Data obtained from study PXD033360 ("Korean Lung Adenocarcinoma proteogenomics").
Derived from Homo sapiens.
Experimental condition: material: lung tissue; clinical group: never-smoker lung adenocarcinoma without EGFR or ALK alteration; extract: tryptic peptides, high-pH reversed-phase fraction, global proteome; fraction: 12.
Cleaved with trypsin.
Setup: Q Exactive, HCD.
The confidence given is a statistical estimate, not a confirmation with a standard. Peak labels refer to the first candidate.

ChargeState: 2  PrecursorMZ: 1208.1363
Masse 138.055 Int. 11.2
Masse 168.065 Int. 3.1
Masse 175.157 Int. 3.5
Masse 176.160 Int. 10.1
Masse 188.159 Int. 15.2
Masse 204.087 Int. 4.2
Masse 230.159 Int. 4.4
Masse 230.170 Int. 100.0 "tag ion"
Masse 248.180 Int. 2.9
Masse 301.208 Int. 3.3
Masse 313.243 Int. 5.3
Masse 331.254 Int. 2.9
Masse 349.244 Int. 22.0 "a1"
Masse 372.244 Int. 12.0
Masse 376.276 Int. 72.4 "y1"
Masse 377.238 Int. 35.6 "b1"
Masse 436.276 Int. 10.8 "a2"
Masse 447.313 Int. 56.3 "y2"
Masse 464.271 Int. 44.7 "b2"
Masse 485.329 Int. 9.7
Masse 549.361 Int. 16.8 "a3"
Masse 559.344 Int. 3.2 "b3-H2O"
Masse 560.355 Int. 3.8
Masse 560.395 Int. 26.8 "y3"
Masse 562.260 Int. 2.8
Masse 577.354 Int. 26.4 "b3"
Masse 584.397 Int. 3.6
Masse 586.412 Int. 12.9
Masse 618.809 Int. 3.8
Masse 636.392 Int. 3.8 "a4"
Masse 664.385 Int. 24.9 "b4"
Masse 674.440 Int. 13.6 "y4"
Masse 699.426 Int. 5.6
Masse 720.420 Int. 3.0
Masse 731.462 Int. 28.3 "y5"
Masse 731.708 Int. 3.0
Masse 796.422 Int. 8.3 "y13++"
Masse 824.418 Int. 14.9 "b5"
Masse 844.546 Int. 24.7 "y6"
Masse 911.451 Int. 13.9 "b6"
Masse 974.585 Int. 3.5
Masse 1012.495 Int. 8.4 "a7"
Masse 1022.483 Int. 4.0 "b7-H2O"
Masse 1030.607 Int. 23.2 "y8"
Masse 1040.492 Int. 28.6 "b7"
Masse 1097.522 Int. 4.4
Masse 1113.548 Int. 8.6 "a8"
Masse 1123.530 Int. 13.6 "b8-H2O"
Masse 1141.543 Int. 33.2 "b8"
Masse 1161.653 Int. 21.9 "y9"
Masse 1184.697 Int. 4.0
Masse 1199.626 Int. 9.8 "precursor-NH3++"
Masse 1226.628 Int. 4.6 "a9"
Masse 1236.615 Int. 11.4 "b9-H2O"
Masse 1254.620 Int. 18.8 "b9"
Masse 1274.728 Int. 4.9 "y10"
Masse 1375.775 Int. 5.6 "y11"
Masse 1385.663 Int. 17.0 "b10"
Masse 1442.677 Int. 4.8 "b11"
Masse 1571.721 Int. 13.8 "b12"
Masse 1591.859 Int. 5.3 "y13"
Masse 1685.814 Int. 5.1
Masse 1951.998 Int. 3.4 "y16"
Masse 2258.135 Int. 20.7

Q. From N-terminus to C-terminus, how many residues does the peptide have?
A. Residue count: 18.

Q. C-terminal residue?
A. Lysine, i.e. K.

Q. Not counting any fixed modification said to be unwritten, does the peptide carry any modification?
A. Yes. To report: a TMT 6/10/11-plex tag on the N-terminus, carbamidomethylation on C5 and a TMT 6/10/11-plex tag on K18.

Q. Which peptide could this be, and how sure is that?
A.
- (tmt)-FSLSC(cam)SETLMGELGNIAK(tmt) - 99%